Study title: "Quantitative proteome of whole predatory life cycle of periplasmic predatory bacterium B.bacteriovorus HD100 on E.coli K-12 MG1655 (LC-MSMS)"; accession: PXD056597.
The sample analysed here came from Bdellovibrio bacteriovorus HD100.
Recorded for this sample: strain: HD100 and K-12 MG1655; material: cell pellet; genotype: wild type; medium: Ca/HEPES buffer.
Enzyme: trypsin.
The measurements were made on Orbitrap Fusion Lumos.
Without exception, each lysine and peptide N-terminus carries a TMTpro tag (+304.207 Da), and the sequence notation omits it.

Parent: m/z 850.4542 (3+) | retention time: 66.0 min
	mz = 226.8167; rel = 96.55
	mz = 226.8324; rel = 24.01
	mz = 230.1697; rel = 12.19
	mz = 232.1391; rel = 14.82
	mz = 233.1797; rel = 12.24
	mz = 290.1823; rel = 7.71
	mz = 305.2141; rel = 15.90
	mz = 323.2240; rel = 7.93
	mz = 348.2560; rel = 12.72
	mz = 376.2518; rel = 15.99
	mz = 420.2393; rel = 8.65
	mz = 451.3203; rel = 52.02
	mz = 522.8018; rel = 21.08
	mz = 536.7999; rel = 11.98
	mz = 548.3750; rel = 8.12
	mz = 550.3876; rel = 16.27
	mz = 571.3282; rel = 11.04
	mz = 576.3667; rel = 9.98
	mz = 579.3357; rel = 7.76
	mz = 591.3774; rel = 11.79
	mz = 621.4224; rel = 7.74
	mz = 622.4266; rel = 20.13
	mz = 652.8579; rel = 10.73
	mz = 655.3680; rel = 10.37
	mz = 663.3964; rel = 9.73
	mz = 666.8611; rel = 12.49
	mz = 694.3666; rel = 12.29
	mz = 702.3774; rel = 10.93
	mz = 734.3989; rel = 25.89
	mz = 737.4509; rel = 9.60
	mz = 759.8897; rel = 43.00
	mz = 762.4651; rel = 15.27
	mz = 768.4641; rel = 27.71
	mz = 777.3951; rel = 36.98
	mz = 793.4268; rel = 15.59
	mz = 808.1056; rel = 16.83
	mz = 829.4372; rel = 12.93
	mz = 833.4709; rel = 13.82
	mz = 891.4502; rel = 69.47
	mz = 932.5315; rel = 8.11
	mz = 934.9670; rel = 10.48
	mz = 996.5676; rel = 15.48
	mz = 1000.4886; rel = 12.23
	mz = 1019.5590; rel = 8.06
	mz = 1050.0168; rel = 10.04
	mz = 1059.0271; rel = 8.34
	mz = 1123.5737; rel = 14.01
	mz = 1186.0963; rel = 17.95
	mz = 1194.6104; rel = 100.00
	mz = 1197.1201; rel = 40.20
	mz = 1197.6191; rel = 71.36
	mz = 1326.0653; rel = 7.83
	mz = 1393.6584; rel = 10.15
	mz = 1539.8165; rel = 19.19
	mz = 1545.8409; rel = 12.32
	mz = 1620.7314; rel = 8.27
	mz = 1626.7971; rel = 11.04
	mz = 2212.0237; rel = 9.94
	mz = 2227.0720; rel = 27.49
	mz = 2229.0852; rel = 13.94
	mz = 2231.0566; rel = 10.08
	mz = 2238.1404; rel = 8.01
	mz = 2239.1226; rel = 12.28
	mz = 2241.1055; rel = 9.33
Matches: {"ASLSVYNNREDIDSMVK": "very strong"}
Explained intensity: 28%
Cleavages seen: 10 of 16
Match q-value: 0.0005
Protein: Cysteine desulfurase (csdB, Q6MRA3)
Position in protein: 383-399
Residues whose order the peaks leave open: S2-L3, Y6-R9, E10-D11, I12-D13
Identified fragments:
	mz = 226.8167; rel = 96.55; annotation = unassigned
	mz = 226.8324; rel = 24.01; annotation = unassigned
	mz = 230.1697; rel = 12.19; annotation = unassigned
	mz = 232.1391; rel = 14.82; annotation = unassigned
	mz = 233.1797; rel = 12.24; annotation = unassigned
	mz = 290.1823; rel = 7.71; annotation = unassigned
	mz = 305.2141; rel = 15.90; annotation = cleaved tag
	mz = 323.2240; rel = 7.93; annotation = unassigned
	mz = 348.2560; rel = 12.72; annotation = a1
	mz = 376.2518; rel = 15.99; annotation = b1
	mz = 420.2393; rel = 8.65; annotation = unassigned
	mz = 451.3203; rel = 52.02; annotation = y1
	mz = 522.8018; rel = 21.08; annotation = unassigned
	mz = 536.7999; rel = 11.98; annotation = unassigned
	mz = 548.3750; rel = 8.12; annotation = a3
	mz = 550.3876; rel = 16.27; annotation = y2
	mz = 571.3282; rel = 11.04; annotation = unassigned
	mz = 576.3667; rel = 9.98; annotation = b3
	mz = 579.3357; rel = 7.76; annotation = unassigned
	mz = 591.3774; rel = 11.79; annotation = unassigned
	mz = 621.4224; rel = 7.74; annotation = unassigned
	mz = 622.4266; rel = 20.13; annotation = unassigned
	mz = 652.8579; rel = 10.73; annotation = unassigned
	mz = 655.3680; rel = 10.37; annotation = b9(2+)
	mz = 663.3964; rel = 9.73; annotation = b4
	mz = 666.8611; rel = 12.49; annotation = unassigned
	mz = 694.3666; rel = 12.29; annotation = unassigned
	mz = 702.3774; rel = 10.93; annotation = unassigned
	mz = 734.3989; rel = 25.89; annotation = unassigned
	mz = 737.4509; rel = 9.60; annotation = unassigned
	mz = 759.8897; rel = 43.00; annotation = unassigned
	mz = 762.4651; rel = 15.27; annotation = b5
	mz = 768.4641; rel = 27.71; annotation = y4
	mz = 777.3951; rel = 36.98; annotation = b11(2+)
	mz = 793.4268; rel = 15.59; annotation = unassigned
	mz = 808.1056; rel = 16.83; annotation = unassigned
	mz = 829.4372; rel = 12.93; annotation = unassigned
	mz = 833.4709; rel = 13.82; annotation = unassigned
	mz = 891.4502; rel = 69.47; annotation = b13(2+)
	mz = 932.5315; rel = 8.11; annotation = unassigned
	mz = 934.9670; rel = 10.48; annotation = b14(2+)
	mz = 996.5676; rel = 15.48; annotation = y6
	mz = 1000.4886; rel = 12.23; annotation = b15(2+)
	mz = 1019.5590; rel = 8.06; annotation = unassigned
	mz = 1050.0168; rel = 10.04; annotation = b16(2+)
	mz = 1059.0271; rel = 8.34; annotation = unassigned
	mz = 1123.5737; rel = 14.01; annotation = unassigned
	mz = 1186.0963; rel = 17.95; annotation = unassigned
	mz = 1194.6104; rel = 100.00; annotation = unassigned
	mz = 1197.1201; rel = 40.20; annotation = unassigned
	mz = 1197.6191; rel = 71.36; annotation = unassigned
	mz = 1326.0653; rel = 7.83; annotation = unassigned
	mz = 1393.6584; rel = 10.15; annotation = unassigned
	mz = 1539.8165; rel = 19.19; annotation = unassigned
	mz = 1545.8409; rel = 12.32; annotation = unassigned
	mz = 1620.7314; rel = 8.27; annotation = unassigned
	mz = 1626.7971; rel = 11.04; annotation = unassigned
	mz = 2212.0237; rel = 9.94; annotation = unassigned
	mz = 2227.0720; rel = 27.49; annotation = unassigned
	mz = 2229.0852; rel = 13.94; annotation = unassigned
	mz = 2231.0566; rel = 10.08; annotation = unassigned
	mz = 2238.1404; rel = 8.01; annotation = unassigned
	mz = 2239.1226; rel = 12.28; annotation = unassigned
	mz = 2241.1055; rel = 9.33; annotation = unassigned